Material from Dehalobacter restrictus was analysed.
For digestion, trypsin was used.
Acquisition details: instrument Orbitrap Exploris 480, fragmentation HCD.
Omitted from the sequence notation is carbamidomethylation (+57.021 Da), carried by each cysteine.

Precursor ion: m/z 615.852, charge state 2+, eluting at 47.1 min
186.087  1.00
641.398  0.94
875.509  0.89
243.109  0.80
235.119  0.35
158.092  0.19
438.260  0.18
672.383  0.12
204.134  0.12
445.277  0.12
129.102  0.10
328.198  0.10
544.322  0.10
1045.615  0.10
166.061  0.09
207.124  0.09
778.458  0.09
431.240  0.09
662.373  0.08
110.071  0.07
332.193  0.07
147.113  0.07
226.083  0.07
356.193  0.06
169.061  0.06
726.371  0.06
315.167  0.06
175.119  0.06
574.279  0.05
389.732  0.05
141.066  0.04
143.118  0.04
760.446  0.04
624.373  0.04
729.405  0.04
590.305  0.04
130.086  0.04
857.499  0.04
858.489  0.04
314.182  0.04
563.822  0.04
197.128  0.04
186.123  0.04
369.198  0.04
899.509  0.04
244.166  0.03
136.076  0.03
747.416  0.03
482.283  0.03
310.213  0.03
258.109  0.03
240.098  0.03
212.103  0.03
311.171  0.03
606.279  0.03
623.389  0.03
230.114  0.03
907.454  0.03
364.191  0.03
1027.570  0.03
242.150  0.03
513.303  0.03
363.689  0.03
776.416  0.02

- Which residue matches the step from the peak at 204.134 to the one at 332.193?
  For a gap of 128.059, the match is glutamine (Q), with residue mass 128.059.

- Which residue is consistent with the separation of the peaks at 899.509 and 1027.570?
  Spacing 128.061 -> glutamine (Q), residue mass 128.059.

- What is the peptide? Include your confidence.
  NAGIPHPVLQGK (0.99)

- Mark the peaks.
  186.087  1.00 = b2
641.398  0.94 = y6
875.509  0.89 = y8
243.109  0.80 = b3
235.119  0.35 = internal-PH
158.092  0.19 = a2
438.260  0.18 = y8++
672.383  0.12 = internal-PHPVLQ
204.134  0.12 = y2
445.277  0.12 = y4
129.102  0.10 = y1-H2O
328.198  0.10 = a4
544.322  0.10 = internal-PHPVL
1045.615  0.10 = y10
166.061  0.09 = unassigned
207.124  0.09 = internal-PH-CO
778.458  0.09 = y7
431.240  0.09 = internal-PHPV
662.373  0.08 = unassigned
110.071  0.07 = imm. H
332.193  0.07 = y3
147.113  0.07 = y1
226.083  0.07 = b3-NH3
356.193  0.06 = b4
169.061  0.06 = b2-NH3
726.371  0.06 = unassigned
315.167  0.06 = y3-NH3
175.119  0.06 = unassigned
574.279  0.05 = unassigned
389.732  0.05 = y7++
141.066  0.04 = unassigned
143.118  0.04 = unassigned
760.446  0.04 = unassigned
624.373  0.04 = y6-NH3
729.405  0.04 = unassigned
590.305  0.04 = b6
130.086  0.04 = y1-NH3
857.499  0.04 = unassigned
858.489  0.04 = y8-NH3
314.182  0.04 = y3-H2O
563.822  0.04 = unassigned
197.128  0.04 = internal-PV
186.123  0.04 = y2-H2O
369.198  0.04 = unassigned
899.509  0.04 = b9
244.166  0.03 = unassigned
136.076  0.03 = unassigned
747.416  0.03 = unassigned
482.283  0.03 = unassigned
310.213  0.03 = internal-PVL
258.109  0.03 = unassigned
240.098  0.03 = unassigned
212.103  0.03 = unassigned
311.171  0.03 = unassigned
606.279  0.03 = unassigned
623.389  0.03 = unassigned
230.114  0.03 = unassigned
907.454  0.03 = unassigned
364.191  0.03 = unassigned
1027.570  0.03 = b10
242.150  0.03 = internal-LQ
513.303  0.03 = unassigned
363.689  0.03 = unassigned
776.416  0.02 = unassigned

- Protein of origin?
  Ornithine carbamoyltransferase (argF, A0A857DND0), residues 40 to 51.

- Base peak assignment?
  Ion b2 is the peak at m/z 186.087: the first 2 residues (NA), charge 1+.

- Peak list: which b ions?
  b2, b3, b4, b6, b9 and b10.